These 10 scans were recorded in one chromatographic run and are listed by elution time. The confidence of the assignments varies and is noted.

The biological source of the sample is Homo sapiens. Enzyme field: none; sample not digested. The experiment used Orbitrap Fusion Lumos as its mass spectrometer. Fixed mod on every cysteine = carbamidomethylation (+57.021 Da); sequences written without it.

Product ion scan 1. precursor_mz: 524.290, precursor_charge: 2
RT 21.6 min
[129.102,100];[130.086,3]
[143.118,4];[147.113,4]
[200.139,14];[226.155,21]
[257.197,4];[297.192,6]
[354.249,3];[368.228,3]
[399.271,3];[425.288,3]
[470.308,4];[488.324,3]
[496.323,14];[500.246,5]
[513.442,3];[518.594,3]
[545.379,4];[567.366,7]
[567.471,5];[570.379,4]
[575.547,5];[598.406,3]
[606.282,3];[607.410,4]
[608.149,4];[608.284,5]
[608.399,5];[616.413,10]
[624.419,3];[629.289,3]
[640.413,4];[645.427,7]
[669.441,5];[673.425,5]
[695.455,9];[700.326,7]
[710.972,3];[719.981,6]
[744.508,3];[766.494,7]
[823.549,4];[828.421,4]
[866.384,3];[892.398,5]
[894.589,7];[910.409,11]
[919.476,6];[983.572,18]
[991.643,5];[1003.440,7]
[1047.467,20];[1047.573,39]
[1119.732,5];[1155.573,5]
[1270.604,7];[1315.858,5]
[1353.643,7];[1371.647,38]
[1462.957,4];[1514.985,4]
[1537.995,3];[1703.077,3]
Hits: no reliable match

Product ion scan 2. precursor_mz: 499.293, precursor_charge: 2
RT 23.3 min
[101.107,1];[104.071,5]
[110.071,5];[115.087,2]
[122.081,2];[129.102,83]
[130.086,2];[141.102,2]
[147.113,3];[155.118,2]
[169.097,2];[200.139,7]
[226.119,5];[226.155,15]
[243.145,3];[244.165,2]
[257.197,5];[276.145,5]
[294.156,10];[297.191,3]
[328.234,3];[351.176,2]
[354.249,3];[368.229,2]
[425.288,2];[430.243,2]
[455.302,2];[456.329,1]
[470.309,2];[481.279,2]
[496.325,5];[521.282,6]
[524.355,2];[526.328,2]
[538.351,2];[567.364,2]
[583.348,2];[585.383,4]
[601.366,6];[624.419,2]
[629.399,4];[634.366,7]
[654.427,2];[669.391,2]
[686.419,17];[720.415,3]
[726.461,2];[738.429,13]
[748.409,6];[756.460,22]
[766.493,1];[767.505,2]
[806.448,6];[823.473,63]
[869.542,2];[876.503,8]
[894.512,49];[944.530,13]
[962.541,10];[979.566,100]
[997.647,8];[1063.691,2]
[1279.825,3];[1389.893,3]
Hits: none found

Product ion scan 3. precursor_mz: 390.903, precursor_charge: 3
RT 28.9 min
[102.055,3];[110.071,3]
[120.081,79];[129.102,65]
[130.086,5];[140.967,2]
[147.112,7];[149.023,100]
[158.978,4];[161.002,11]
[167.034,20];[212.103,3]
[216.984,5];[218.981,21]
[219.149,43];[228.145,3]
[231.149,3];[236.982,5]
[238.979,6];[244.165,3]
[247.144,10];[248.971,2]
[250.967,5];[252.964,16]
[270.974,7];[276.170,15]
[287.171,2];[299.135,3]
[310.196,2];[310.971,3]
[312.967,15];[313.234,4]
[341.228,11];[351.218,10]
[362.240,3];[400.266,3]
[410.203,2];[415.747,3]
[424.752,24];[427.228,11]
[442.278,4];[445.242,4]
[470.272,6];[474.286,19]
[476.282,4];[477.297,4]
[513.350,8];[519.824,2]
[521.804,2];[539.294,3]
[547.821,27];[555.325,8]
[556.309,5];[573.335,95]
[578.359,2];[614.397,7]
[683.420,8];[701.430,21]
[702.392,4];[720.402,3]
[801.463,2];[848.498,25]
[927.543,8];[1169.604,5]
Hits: no reliable match

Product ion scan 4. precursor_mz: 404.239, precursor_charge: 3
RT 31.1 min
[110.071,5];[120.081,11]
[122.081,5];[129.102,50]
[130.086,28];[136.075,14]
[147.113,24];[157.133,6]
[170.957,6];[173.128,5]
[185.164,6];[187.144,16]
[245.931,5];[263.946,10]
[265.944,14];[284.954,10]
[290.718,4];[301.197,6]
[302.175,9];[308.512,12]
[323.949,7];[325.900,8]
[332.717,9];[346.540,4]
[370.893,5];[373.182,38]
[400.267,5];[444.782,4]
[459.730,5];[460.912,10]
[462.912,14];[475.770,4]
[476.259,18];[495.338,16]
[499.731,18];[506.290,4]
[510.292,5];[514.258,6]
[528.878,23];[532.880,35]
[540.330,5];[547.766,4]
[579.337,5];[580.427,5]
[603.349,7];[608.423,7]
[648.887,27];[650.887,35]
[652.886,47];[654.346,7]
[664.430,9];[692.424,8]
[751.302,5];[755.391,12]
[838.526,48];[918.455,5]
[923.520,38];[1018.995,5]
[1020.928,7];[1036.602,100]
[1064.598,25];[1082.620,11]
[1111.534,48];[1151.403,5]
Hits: none found

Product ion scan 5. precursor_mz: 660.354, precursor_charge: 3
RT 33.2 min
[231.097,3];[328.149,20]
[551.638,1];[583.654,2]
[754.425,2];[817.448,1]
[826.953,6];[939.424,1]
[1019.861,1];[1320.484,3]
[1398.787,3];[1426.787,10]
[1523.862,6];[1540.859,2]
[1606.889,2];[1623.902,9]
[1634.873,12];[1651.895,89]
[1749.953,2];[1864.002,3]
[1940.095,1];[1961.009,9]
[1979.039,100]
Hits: unknown

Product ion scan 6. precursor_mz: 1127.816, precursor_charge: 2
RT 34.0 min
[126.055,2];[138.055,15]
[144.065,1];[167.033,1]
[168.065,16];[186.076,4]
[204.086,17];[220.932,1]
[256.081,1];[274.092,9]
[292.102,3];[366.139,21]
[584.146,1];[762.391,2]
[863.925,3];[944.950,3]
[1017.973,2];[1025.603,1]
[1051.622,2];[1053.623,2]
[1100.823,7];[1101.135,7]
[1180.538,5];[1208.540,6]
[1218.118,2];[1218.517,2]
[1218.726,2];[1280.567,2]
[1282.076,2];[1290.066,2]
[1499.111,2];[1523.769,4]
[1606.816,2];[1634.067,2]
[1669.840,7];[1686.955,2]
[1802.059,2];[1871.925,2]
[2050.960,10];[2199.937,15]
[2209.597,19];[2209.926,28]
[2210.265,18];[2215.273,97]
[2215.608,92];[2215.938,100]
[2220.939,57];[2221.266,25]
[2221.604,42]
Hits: no confident match

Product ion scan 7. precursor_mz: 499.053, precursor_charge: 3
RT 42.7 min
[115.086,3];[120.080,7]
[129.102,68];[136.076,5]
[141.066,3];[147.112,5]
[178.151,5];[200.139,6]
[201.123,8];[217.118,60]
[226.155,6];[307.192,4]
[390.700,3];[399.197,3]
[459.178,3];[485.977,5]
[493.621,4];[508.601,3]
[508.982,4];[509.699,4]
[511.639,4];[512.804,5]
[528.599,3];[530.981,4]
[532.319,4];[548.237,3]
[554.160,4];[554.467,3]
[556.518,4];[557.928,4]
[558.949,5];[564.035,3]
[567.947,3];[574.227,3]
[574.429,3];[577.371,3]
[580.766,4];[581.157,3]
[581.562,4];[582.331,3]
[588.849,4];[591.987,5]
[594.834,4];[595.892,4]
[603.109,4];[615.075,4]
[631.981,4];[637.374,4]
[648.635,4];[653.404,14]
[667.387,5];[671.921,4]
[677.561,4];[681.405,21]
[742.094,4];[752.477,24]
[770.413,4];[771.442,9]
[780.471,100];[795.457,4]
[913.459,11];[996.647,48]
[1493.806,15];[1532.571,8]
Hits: not identified

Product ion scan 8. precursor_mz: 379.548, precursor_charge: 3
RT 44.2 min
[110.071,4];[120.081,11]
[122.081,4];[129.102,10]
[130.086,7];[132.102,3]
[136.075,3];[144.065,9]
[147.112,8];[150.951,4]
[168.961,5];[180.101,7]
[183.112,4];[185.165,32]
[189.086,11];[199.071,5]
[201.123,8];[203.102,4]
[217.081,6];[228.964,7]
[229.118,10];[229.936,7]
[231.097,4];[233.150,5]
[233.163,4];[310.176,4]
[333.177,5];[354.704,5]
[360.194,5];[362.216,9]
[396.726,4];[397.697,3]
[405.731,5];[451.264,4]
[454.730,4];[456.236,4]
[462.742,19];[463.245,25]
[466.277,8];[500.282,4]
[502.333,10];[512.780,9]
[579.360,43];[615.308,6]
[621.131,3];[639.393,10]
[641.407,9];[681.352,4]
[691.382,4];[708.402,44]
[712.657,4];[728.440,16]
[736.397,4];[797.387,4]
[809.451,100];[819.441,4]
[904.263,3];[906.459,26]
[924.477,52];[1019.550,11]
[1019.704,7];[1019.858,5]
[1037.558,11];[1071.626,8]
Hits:
#1 VLDTELRYK [99%]
Mods: none | Share of listed intensity explained: 64% | Cleavages seen: 8 of 8 | Protein match: Protein SON (SON, P18583)
Labelled peaks: 147.112 = y1; 310.176 = y2; 466.277 = y3; 579.360 = y4; 708.402 = y5; 354.704 = y5 2+; 809.451 = y6; 924.477 = y7; 462.742 = y7 2+; 1037.558 = y8; 129.102 = y1-H2O; 130.086 = y1-NH3; 691.382 = y5-NH3; 906.459 = y7-H2O; 1019.550 = y8-H2O; 185.165 = a2; 189.086 = DT-CO internal; 199.071 = DT-H2O internal; 201.123 = LD-CO internal; 203.102 = TE-CO internal; 217.081 = DT internal; 229.118 = LD internal; 231.097 = TE internal; 500.282 = TELR internal; 136.075 = imm(Y)

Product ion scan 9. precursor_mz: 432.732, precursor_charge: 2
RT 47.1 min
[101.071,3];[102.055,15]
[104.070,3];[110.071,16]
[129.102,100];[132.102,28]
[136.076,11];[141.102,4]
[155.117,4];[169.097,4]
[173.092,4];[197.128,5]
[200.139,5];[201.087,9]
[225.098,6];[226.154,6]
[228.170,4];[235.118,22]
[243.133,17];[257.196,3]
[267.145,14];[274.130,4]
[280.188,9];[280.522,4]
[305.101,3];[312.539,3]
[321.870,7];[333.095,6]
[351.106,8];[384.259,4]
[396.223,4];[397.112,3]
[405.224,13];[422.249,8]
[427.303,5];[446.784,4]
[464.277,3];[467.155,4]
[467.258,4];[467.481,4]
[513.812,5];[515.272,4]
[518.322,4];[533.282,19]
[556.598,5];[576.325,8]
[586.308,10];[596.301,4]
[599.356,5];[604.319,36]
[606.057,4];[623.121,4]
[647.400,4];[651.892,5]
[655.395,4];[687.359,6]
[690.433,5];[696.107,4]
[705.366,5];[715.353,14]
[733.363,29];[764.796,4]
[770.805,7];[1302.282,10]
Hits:
#1 HPGIQAEL [85%]
Mods: none | Share of listed intensity explained: 46% | Cleavages seen: 5 of 7 | Protein match: Nuclear pore membrane glycoprotein 210 (NUP210, Q8TEM1)
Labelled peaks: 132.102 = y1; 235.118 = b2; 405.224 = b4; 533.282 = b5; 267.145 = b5 2+; 604.319 = b6; 733.363 = b7; 243.133 = y2-H2O; 274.130 = b3-H2O; 515.272 = b5-H2O; 586.308 = b6-H2O; 715.353 = b7-H2O; 576.325 = a6; 705.366 = a7; 396.223 = PGIQ internal; 467.258 = PGIQA internal; 596.301 = PGIQAE internal; 101.071 = imm(Q); 102.055 = imm(E); 110.071 = imm(H)

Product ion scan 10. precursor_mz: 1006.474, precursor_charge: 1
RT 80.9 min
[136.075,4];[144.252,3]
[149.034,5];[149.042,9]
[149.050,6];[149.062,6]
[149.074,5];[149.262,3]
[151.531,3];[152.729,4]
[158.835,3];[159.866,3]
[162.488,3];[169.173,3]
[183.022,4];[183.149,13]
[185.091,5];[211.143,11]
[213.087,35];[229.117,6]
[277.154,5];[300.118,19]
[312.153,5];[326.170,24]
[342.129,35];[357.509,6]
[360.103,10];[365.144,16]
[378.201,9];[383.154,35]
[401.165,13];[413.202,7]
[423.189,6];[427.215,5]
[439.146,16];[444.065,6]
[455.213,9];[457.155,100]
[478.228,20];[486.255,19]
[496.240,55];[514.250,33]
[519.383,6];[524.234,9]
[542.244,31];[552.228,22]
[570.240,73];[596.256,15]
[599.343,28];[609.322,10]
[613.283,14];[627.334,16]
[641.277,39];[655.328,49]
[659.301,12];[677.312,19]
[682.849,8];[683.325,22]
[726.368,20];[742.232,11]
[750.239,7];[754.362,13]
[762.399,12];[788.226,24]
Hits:
#1 LPDEDLASF [90%]
Mods: none | Share of listed intensity explained: 28% | Cleavages seen: 6 of 8 | Protein match: Constitutive coactivator of PPAR-gamma-like protein 1 (FAM120A, Q9NZB2)
Labelled peaks: 211.143 = b2; 326.170 = b3; 455.213 = b4; 570.240 = b5; 683.325 = b6; 754.362 = b7; 552.228 = b5-H2O; 183.149 = a2; 427.215 = a4; 542.244 = a5; 655.328 = a6; 726.368 = a7